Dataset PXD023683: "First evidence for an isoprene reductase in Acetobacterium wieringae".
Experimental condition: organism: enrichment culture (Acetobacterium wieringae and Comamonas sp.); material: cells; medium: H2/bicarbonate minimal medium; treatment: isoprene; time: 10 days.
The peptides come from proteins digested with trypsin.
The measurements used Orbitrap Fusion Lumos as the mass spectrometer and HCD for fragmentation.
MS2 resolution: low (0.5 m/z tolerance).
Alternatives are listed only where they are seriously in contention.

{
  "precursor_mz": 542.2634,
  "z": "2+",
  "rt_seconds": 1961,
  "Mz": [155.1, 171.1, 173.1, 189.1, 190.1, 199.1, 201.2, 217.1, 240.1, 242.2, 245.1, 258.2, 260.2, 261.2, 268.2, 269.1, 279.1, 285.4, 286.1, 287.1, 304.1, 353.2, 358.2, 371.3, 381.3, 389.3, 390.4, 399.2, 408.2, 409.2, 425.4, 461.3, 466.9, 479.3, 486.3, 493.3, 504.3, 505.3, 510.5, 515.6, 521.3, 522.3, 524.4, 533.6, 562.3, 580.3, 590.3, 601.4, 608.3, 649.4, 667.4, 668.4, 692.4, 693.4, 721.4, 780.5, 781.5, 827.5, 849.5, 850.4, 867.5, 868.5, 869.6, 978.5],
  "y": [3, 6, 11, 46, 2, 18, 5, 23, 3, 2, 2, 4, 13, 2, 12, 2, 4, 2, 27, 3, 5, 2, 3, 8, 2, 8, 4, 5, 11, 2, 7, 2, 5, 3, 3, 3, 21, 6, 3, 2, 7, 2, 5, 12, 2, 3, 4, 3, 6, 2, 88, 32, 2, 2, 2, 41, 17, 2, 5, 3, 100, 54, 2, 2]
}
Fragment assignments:
* 189.1 = a2
* 199.1 = b2-H2O
* 217.1 = b2
* 242.2 = y2-H2O
* 260.2 = y2
* 286.1 = b3-H2O
* 304.1 = b3
* 371.3 = y3-H2O
* 389.3 = y3
* 399.2 = b4-H2O
* 486.3 = y4-H2O
* 504.3 = y4
* 505.3 = y4 isotope
* 533.6 = precursor-H2O(2+)
* 562.3 = b5-H2O
* 580.3 = b5
* 649.4 = y5-H2O
* 667.4 = y5
* 668.4 = y5 isotope
* 780.5 = y6
* 781.5 = y6 isotope
* 849.5 = y7-H2O
* 867.5 = y7
* 868.5 = y7 isotope
Top hit: DTSLYDELK
How sure: near certain, 99%
Close rivals: none found
PTMs: none | Theoretical neutral mass: 1082.5132 Da | Bonds covered: 6 of 8 | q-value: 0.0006 | Order not fixed by the main ion series: D1-T2, L8-K9